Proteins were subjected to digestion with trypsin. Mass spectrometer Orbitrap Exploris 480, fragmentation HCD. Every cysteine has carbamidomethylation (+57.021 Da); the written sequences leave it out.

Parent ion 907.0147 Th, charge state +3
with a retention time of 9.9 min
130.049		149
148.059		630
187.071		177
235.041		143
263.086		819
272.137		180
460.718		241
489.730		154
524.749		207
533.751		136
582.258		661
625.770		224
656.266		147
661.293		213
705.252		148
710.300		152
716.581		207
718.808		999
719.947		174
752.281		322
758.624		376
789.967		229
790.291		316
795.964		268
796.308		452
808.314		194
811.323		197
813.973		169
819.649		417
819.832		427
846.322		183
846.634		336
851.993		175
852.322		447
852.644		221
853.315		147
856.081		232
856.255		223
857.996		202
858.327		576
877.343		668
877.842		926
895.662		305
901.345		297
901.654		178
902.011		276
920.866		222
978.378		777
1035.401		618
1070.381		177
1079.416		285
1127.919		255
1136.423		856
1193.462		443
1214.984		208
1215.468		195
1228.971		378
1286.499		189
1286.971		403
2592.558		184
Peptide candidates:
- RDRPEHEGADSADSDDSDNSDNADE (firm, 99%)
PTMs: none
Elemental formula: C101H151N35O54
Calculated monoisotopic mass: 2718.0146 Da
Intensity explained: 55%
Backbone bonds with an ion: 16 of 24
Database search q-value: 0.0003
Order not fixed by the main ion series: R1-D2, R3-E7, G8-A9, S14-D15, S20-D21
Peak labels: 718.808 b(13)++; 877.842 b(16)++ iso1; 1136.423 b(21)++; 263.086 y(2); 978.378 b(18)++; 877.343 b(16)++; 582.258 b(10)++; 148.059 y(1); 1035.401 b(19)++; 1193.462 b(22)++; 819.832 b(15)++; 1228.971 b(23)++; 901.345 parent-NH3+++; 1127.919 b(21)-NH3++; 460.718 b(7)++; 625.770 b(11)++; 920.866 b(17)++; 661.293 b(12)++; 524.749 b(9)++; 811.323 b(15)-NH3++; 1286.499 b(24)++; 272.137 b(2); 187.071 internal EG; 710.300 b(13)-NH3++; 130.049 y(1)-H2O